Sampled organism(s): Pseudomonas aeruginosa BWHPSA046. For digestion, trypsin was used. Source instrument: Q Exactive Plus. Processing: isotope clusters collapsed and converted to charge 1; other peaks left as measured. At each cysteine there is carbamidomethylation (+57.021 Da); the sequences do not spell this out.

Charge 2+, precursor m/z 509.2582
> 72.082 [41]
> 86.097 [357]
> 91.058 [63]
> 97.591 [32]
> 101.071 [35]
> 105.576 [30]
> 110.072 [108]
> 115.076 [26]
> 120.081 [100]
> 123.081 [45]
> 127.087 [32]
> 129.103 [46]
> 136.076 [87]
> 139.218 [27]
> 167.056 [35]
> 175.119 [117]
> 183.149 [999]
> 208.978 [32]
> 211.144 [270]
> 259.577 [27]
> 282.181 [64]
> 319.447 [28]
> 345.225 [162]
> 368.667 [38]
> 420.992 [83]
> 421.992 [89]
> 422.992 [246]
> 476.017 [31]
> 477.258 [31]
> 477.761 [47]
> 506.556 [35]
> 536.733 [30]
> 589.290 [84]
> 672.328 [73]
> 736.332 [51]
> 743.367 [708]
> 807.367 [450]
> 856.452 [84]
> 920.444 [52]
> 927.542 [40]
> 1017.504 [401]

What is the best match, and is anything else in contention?
PIAM[Oxidation]EDGLR [probable]

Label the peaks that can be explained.
- imm(L/I), 86.097
- y1, 175.119
- a2, 183.149
- b2, 211.144
- b3, 282.181
- y3, 345.225
- y6²⁺, 368.667
- p-CH4SO²⁺, 477.258
- y5, 589.290
- y6-CH4SO, 672.328
- y6, 736.332
- y7-CH4SO, 743.367
- y7, 807.367
- y8-CH4SO, 856.452
- y8, 920.444
- p, 1017.504

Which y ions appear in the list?
y1, y3, y5, y6, y7 and y8.

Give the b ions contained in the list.
b2 and b3.